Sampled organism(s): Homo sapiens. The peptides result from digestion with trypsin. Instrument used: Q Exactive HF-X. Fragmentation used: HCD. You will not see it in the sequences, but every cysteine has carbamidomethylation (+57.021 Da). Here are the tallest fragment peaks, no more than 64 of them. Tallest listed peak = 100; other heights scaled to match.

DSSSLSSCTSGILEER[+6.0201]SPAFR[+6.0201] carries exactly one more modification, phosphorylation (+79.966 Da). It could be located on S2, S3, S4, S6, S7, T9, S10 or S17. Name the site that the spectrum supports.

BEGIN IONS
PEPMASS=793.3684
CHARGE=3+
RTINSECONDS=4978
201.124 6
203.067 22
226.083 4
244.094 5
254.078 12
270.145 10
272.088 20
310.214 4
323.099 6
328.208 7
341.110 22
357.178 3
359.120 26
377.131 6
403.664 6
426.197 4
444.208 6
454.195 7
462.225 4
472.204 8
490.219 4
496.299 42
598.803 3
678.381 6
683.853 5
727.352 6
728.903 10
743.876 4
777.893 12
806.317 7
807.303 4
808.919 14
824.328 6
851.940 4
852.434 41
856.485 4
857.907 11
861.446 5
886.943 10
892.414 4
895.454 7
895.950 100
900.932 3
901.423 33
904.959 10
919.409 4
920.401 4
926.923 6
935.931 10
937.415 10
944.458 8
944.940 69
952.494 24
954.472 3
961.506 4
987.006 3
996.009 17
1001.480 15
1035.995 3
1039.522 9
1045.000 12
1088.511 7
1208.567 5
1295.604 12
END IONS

S17 accounts for y(9)^2 at 598.803, y(11)^2 at 683.853 and y(7) at 954.472, which S10 cannot do. S17 accounts for y(9)^2 at 598.803, y(11)^2 at 683.853 and y(7) at 954.472, which T9 cannot do. S17 accounts for y(11)^2 at 683.853, y(13)^2 at 777.893 and y(14)^2 at 857.907, which S7 cannot do. Localized to S17: DSSSLSSCTSGILEER[+6.0201]S[+79.9663]PAFR[+6.0201].

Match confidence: very strong
Peaks accounted for: 201.124: int. SL | 203.067: b(2) | 272.088: b(3)-H2O | 328.208: y(2) | 359.120: b(4)-H2O | 377.131: b(4) | 472.204: b(5)-H2O | 490.219: b(5) | 496.299: y(4) | 598.803: y(9)^2 | 678.381: y(12)-H3PO4^2 | 683.853: y(11)^2 | 728.903: y(13)-H3PO4^2 | 777.893: y(13)^2 | 808.919: y(14)-H3PO4^2 | 852.434: y(15)-H3PO4^2 | 856.485: y(7)-H3PO4 | 857.907: y(14)^2 | 892.414: y(15)-H2O^2 | 895.950: y(16)-H3PO4^2 | 901.423: y(15)^2 | 935.931: y(16)-H2O^2 | 944.940: y(16)^2 | 952.494: y(17)-H3PO4^2 | 954.472: y(7) | 996.009: y(18)-H3PO4^2 | 1001.480: y(17)^2 | 1035.995: y(18)-H2O^2 | 1039.522: y(19)-H3PO4^2 | 1045.000: y(18)^2 | 1088.511: y(19)^2